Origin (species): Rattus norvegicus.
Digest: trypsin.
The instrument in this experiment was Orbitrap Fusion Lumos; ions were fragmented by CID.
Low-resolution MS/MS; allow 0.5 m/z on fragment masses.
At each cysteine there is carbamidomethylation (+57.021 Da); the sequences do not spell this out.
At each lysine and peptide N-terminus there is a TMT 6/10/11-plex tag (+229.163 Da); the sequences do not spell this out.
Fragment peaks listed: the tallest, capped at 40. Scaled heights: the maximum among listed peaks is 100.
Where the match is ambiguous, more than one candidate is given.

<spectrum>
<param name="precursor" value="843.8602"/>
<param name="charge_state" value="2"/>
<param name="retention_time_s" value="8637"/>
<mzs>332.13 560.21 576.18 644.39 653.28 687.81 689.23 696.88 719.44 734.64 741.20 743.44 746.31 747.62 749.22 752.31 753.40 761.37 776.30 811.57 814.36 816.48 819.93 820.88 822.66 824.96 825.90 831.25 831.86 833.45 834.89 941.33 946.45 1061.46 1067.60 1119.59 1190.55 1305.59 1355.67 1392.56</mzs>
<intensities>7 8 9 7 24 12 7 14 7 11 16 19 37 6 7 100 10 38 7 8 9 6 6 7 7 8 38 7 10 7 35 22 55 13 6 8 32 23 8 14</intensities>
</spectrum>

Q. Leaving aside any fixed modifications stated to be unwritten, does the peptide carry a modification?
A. None.

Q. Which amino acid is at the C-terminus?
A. Phenylalanine, symbol F.

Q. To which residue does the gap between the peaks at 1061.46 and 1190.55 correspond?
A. The match is glutamate (E): gap 129.09, residue mass 129.04.

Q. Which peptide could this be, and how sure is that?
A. ASGDGESLDEDSEF - 0.99

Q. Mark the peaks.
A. 741.20 = y(6) | 941.33 = y(8) | 560.21 = b(4) | 746.31 = b(6) | 833.45 = b(7) | 946.45 = b(8) | 1061.46 = b(9) | 1190.55 = b(10) | 1305.59 = b(11) | 1392.56 = b(12) | 834.89 = parent-H2O++

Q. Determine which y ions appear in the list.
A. y6 and y8.

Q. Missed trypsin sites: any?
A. No site was missed.

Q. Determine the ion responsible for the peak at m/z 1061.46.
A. m/z 1061.46 is due to b(9), that is, the first 9 residues (ASGDGESLD), charge 1+.